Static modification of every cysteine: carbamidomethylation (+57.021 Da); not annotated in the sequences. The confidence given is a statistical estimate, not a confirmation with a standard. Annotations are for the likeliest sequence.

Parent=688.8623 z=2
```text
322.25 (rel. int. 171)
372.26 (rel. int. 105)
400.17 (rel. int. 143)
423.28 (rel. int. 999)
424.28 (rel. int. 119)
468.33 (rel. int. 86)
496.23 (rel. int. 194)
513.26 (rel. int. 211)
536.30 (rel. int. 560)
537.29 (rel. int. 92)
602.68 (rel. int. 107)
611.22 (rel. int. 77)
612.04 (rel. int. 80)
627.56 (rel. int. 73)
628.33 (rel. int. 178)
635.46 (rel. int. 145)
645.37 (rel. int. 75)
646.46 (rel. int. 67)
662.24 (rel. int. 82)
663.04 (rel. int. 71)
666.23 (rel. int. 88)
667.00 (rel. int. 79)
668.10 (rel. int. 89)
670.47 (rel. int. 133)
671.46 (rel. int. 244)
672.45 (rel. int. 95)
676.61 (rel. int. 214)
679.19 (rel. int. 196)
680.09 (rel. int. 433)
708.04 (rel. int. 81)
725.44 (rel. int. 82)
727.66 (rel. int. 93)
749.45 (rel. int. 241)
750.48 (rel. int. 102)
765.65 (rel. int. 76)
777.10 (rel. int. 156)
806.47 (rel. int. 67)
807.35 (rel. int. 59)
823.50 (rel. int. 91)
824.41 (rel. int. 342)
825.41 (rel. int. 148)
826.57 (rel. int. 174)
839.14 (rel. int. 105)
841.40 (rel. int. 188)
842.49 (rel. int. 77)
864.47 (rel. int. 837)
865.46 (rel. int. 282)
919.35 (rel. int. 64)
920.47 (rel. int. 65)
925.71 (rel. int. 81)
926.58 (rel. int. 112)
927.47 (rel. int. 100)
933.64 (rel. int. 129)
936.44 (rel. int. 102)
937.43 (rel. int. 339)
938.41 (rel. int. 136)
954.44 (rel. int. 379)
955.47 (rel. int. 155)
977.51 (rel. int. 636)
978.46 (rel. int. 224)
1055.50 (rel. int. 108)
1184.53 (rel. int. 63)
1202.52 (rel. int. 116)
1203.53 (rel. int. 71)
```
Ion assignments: 322.25 y2, 372.26 a4, 400.17 b4, 423.28 y3, 424.28 y3 isotope, 496.23 b5-17, 513.26 b5, 536.30 y4, 537.29 y4 isotope, 611.22 b6-17, 628.33 b6, 635.46 y5, 680.09 parent-18^2+, 749.45 y6, 750.48 y6 isotope, 824.41 b8-17, 825.41 b8-17 isotope, 841.40 b8, 842.49 b8 isotope, 864.47 y7, 865.46 y7 isotope, 936.44 b9-18, 937.43 b9-17, 938.41 b9-17 isotope, 954.44 b9, 955.47 b9 isotope, 977.51 y8, 978.46 y8 isotope, 1055.50 b10, 1184.53 b11-18, 1202.52 b11, 1203.53 b11 isotope
Match: GDNLLDNVITFR - 99%
Formula: C60H97N17O20
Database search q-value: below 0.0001
Order taken from the database: G1-L4

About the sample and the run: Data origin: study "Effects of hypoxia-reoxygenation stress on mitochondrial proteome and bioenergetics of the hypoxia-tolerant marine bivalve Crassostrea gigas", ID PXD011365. The sample was obtained from Magallana gigas. Sample details: material: gill mitochondria; extract: phosphoprotein-enriched mitochondrial proteins. Protein cleavage by trypsin. Expect fragment mass errors of up to 0.5 m/z.